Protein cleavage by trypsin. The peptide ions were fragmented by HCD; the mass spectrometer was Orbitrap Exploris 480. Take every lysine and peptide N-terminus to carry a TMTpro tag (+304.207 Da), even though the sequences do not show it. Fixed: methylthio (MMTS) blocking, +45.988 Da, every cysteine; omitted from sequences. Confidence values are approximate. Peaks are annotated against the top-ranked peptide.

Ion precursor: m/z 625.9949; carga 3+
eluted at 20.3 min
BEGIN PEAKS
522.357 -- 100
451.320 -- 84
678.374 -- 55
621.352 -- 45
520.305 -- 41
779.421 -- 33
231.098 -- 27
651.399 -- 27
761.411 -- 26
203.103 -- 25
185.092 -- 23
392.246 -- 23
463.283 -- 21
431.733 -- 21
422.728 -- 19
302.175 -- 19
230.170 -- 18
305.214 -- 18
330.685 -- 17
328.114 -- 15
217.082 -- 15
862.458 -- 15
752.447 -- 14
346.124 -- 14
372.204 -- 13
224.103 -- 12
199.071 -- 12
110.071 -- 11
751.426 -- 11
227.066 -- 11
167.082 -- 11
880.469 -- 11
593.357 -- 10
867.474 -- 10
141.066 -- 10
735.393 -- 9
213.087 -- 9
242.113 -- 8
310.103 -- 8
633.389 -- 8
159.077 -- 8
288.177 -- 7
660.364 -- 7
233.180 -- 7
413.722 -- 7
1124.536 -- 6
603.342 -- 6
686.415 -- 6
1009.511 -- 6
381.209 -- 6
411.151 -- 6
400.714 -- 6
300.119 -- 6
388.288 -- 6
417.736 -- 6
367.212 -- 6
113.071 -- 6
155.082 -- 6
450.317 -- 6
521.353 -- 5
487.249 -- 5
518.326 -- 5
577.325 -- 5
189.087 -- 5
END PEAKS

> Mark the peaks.
522.36 y2, 451.32 y1, 678.37 b5, 621.35 b4, 520.31 b3, 779.42 b6, 231.10 internal TE, 651.40 y3, 761.41 b6-H2O, 203.10 internal TT, 185.09 internal TT-H2O, 392.25 b1, 463.28 b2, 305.21 tag ion, 328.11 internal TED-H2O, 217.08 internal DT, 862.46 b7-H2O, 752.45 y4, 346.12 internal TED, 199.07 internal DT-H2O, 751.43 a6, 880.47 b7, 593.36 a4, 867.47 y5, 141.07 internal GT-H2O, 213.09 internal TE-H2O, 633.39 y3-H2O, 159.08 internal GT, 660.36 b5-H2O, 1124.54 b9, 603.34 b4-H2O, 1009.51 b8, 189.09 internal DT-CO

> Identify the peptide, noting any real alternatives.
SAGTGTTEDTEAK
Chance of being right: 0.99

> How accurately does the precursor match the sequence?
m/z calculated: 625.9979. Resulting error: -4.8 ppm.

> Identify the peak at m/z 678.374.
Peak m/z 678.374 -> b5: the first 5 residues (SAGTG), charge 1+.

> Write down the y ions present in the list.
y1, y2, y3, y4 and y5.

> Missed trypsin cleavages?
Missed cleavages: none.